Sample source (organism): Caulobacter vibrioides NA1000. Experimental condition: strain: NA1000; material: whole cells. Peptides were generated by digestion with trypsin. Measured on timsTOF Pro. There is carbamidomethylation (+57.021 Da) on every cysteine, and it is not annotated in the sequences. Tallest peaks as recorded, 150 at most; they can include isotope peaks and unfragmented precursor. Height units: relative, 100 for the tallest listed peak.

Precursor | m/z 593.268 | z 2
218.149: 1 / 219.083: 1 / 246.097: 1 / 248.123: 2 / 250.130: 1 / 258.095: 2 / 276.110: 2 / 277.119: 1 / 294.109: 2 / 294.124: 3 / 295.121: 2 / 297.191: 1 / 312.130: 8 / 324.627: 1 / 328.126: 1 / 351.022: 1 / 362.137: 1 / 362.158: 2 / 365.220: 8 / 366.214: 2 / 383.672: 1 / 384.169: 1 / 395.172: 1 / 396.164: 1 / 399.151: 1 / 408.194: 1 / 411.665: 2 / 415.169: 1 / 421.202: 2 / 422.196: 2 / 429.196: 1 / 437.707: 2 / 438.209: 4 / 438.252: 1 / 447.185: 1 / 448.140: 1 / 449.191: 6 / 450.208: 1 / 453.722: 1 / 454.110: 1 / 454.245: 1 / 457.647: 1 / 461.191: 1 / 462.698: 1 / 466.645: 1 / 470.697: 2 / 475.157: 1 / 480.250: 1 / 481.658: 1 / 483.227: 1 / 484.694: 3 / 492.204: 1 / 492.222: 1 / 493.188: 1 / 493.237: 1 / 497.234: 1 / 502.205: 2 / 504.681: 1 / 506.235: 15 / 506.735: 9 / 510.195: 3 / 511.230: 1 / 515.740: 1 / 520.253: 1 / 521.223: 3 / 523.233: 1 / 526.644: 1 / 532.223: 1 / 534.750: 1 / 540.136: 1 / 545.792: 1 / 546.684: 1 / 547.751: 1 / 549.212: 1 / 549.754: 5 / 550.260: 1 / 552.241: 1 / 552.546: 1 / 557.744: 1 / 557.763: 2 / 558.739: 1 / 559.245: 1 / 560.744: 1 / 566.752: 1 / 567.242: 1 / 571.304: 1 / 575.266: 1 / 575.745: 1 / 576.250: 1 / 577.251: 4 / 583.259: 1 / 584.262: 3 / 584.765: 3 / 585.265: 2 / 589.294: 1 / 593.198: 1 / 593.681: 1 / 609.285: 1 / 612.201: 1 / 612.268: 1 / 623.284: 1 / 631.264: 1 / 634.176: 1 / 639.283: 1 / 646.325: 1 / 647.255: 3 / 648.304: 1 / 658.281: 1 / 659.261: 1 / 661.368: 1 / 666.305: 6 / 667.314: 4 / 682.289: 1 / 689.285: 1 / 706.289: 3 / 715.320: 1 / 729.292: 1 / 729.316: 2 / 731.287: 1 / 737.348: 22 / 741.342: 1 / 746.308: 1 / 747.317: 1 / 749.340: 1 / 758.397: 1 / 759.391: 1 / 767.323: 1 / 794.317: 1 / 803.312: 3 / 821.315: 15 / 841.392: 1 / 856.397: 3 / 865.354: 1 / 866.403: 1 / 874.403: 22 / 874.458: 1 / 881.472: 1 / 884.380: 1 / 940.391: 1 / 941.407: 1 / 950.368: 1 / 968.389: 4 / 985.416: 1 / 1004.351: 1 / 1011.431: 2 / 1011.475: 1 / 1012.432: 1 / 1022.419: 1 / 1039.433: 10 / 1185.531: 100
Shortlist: {"SSHHAGEDFAK": "99%"}
Molecular formula: C50H72N16O18
Calculated monoisotopic mass: 1184.5210 Da
Matched intensity: 68%
Cleavages seen: 10 of 10
Neutral mass: 1184.521 Da
Residues the ladder does not order: none
Marked peaks: 218.149 is y2; 365.220 is y3; 480.250 is y4; 609.285 is y5; 666.305 is y6; 737.348 is y7; 874.403 is y8; 437.707 is y8^2+; 1011.475 is y9; 506.235 is y9^2+; 549.754 is y10^2+; 312.130 is b3; 449.191 is b4; 577.251 is b6; 706.289 is b7; 821.315 is b8; 968.389 is b9; 484.694 is b9^2+; 1039.433 is b10; 648.304 is y6-H2O; 856.397 is y8-H2O; 429.196 is y8-NH3^2+; 497.234 is y9-H2O^2+; 294.124 is b3-H2O; 803.312 is b8-H2O; 950.368 is b9-H2O; 940.391 is a9; 1011.431 is a10; 584.262 is prec-H2O^2+; 1185.531 is prec; 362.158 is internal-SHH; 506.735 is y9^2+ isotope; 550.260 is y10^2+ isotope; 584.765 is prec-H2O^2+ isotope; 585.265 is prec-H2O^2+ 2nd isotope; 667.314 is y6 isotope; 1012.432 is a10 isotope